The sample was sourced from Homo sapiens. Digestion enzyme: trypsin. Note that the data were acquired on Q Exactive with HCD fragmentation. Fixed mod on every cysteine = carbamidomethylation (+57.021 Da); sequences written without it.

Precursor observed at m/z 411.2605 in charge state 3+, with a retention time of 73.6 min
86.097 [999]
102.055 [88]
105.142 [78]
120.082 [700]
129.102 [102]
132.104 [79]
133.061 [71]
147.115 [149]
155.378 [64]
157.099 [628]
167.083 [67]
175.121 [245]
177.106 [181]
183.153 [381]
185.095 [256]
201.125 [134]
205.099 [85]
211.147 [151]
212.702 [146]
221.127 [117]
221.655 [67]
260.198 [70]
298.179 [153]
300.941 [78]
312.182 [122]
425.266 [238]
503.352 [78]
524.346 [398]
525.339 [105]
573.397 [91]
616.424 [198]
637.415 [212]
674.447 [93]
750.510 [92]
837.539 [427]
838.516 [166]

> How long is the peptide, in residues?
Its length is 11 residues.

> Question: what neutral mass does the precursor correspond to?
1230.760 Da, obtained as 3 × (m/z − 1.00728).

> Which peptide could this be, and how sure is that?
{"SPPLSLLVLHR": 0.99}

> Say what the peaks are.
86.097 (L/I immonium) | 157.099 (a2) | 167.083 (b2-H2O) | 175.121 (y1) | 183.153 (internal PL-CO) | 185.095 (b2) | 201.125 (internal LS) | 211.147 (internal PL) | 298.179 (internal PLS) | 312.182 (y2) | 425.266 (y3) | 524.346 (y9^2) | 637.415 (y5) | 750.510 (y6) | 837.539 (y7)

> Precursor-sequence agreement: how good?
The theoretical m/z is 411.2556, which gives an error of +12.0 ppm.